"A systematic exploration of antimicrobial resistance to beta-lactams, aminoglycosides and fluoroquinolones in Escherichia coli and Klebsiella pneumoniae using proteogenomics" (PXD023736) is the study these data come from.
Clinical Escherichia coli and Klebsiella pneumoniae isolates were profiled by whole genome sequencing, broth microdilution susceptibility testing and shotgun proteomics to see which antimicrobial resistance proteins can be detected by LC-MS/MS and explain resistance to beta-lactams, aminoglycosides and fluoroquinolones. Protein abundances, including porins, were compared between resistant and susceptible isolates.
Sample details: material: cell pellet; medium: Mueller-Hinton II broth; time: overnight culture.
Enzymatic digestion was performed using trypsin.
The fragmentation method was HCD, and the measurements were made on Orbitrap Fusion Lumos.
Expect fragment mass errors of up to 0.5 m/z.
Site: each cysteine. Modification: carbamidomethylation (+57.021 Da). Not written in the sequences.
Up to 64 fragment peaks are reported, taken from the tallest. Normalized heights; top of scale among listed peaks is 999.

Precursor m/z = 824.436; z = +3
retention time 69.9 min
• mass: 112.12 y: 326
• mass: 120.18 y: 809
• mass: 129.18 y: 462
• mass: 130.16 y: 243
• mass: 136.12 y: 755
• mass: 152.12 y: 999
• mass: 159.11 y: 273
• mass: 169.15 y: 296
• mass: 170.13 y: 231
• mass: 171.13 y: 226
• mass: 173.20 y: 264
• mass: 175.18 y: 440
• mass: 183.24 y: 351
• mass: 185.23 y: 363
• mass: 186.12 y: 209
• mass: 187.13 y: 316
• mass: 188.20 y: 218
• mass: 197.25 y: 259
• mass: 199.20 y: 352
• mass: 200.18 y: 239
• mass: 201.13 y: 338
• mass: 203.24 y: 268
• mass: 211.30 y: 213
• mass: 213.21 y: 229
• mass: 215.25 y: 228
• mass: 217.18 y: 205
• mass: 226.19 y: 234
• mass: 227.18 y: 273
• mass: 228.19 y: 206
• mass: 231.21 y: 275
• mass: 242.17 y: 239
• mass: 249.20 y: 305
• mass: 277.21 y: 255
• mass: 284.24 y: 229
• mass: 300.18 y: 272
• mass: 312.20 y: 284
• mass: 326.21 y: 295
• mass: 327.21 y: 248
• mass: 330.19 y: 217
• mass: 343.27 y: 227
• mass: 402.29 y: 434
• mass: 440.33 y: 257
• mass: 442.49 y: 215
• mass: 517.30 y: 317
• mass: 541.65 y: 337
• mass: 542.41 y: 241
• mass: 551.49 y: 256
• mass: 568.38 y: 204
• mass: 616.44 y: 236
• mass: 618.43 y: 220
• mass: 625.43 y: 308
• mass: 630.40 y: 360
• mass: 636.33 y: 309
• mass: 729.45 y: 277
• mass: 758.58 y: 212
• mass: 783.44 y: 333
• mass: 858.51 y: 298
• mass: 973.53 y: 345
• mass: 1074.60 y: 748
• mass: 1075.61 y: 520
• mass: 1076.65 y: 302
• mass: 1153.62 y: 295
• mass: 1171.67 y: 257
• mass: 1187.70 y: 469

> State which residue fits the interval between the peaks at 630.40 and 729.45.
The gap amounts to 99.05; the matching residue is valine (V) at residue mass 99.07.

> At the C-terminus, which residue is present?
R = arginine.

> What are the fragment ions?
120.18 is immonium F, 1074.60 is y9, 1187.70 is y10, 175.18 is y1, 402.29 is y3, 185.23 is b2, 630.40 is y5, 973.53 is y8, 783.44 is b8, 517.30 is y4, 636.33 is b7, 858.51 is y7, 1153.62 is b12-H2O, 729.45 is y6, 1171.67 is b12, 618.43 is b7-H2O

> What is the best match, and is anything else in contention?
IAHGGSIFTESAIITDEVIDNIR (high, 90%)

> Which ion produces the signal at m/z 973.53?
That peak, m/z 973.53, is y8: the last 8 residues (DEVIDNIR), charge 1+.

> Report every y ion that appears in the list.
y1, y3, y4, y5, y6, y7, y8, y9 and y10.

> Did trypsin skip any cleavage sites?
The peptide contains none.

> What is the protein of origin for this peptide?
Propionate kinase (tdcD, Q8XAF1), residues 87 to 109.